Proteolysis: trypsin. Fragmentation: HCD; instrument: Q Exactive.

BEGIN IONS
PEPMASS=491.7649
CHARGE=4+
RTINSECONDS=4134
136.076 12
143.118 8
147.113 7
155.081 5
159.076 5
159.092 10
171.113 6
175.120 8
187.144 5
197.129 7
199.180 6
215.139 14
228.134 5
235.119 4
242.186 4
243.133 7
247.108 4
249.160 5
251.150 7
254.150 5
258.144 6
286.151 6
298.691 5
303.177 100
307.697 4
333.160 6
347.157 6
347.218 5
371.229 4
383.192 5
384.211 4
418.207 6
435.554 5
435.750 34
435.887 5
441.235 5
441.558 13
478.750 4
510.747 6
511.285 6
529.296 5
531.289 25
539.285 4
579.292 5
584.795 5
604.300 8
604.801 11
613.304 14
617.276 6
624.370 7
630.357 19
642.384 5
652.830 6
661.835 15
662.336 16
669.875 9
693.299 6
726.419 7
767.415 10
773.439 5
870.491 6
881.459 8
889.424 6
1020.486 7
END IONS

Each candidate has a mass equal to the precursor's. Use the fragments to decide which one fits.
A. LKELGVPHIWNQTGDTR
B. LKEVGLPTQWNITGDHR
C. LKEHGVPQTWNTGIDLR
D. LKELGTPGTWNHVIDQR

D
Matched b and y ions: 3 for A, 3 for B, 3 for C and 16 for D.

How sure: almost certain
Fragment matches: 143.118 is int(LG-CO); 155.081 is int(PG); 159.076 is int(GT); 159.092 is imm. W; 171.113 is int(LG); 175.120 is y1; 215.139 is int(EL-CO); 242.186 is b2; 243.133 is int(EL); 258.144 is int(KE); 286.151 is y2-NH3; 303.177 is y2; 371.229 is b3; 384.211 is y6^2; 418.207 is y3; 441.235 is y7^2; 441.558 is y11^3; 531.289 is y4; 584.795 is y9^2; 604.300 is y10-H2O^2; 604.801 is y10-NH3^2; 613.304 is y10^2; 624.370 is b6-H2O; 630.357 is y5; 642.384 is b6; 652.830 is y11-H2O^2; 661.835 is y11^2; 662.336 is y11^2 iso1; 767.415 is y6; 881.459 is y7